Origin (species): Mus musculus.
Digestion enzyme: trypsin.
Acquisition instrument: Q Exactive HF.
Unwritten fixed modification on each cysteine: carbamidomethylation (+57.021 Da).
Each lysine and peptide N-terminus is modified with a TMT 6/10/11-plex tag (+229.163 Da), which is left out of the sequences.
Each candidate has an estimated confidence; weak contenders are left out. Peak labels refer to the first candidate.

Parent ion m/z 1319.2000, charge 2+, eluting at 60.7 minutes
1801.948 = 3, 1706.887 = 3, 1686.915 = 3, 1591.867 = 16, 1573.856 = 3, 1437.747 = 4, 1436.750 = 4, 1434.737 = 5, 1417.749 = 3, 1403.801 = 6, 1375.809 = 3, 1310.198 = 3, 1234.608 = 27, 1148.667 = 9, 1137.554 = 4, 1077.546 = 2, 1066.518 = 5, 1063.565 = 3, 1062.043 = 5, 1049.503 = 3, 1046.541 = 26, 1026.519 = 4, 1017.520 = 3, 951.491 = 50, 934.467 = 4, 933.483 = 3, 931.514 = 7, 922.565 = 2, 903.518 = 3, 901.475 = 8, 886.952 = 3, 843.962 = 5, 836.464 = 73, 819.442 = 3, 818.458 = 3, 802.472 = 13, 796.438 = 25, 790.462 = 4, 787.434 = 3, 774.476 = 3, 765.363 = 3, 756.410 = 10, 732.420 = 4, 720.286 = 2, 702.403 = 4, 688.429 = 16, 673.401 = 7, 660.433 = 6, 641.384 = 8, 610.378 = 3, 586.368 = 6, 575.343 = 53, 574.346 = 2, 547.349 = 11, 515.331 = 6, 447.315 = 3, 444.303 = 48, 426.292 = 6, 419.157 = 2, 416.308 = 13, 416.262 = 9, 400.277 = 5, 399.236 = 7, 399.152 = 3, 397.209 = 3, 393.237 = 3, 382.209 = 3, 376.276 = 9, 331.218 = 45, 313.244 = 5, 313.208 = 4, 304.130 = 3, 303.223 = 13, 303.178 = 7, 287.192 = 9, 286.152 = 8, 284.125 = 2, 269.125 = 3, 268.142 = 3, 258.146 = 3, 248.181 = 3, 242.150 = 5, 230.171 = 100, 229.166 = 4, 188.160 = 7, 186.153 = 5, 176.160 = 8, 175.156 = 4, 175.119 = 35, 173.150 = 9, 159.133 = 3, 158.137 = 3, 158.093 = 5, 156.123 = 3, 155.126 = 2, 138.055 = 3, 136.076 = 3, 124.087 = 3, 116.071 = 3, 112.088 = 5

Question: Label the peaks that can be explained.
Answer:
mz,ion
175.119,y1 +R
303.178,y2 +Q
416.262,y3 +L
515.331,y4 +V
586.368,y5 +A
673.401,y6 +S
836.464,y7 +Y
951.491,y8 +D
1066.518,y9 +D
1137.554,y10 +A
1234.608,y11 +P
1591.867,y12 +K
796.438,y12^2
1706.887,y13 +D
331.218,b1 +T
444.303,b2 +L
575.343,b3 +M
688.429,b4 +L
802.472,b5 +N
931.514,b6 +E
1046.541,b7 +D
1403.801,b8 +K
1686.915,b11 +PAD
843.962,b11^2
1801.948,b12 +D
901.475,b12^2
1026.519,b14^2 +YS
1062.043,b15^2 +A
158.093,y1-NH3
286.152,y2-NH3
399.236,y3-NH3
818.458,y7-H2O
819.442,y7-NH3
933.483,y8-H2O
934.467,y8-NH3
1573.856,y12-H2O
787.434,y12-H2O^2
426.292,b2-H2O
1017.520,b14-H2O^2
303.223,a1
416.308,a2
547.349,a3
660.433,a4
774.476,a5
903.518,a6
1375.809,a8
1310.198,p-H2O^2
242.150,int LQ
258.146,int SAV
284.125,int PAD
399.152,int PADD
641.384,int DKPA
112.088,imm. R-NH3
136.076,imm. Y
230.171,intact tag

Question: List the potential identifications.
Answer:
1. TLMLNEDKPADDYSAVLQR	90%

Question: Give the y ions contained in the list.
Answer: y1, y2, y3, y4, y5, y6, y7, y8, y9, y10, y11, y12 and y13.

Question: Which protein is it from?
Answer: Sarcalumenin (Srl, Q7TQ48), residues 40 to 58.

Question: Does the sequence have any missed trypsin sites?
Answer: The peptide contains none.

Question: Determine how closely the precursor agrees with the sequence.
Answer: m/z (calc) = 1319.2016; error = -1.2 ppm.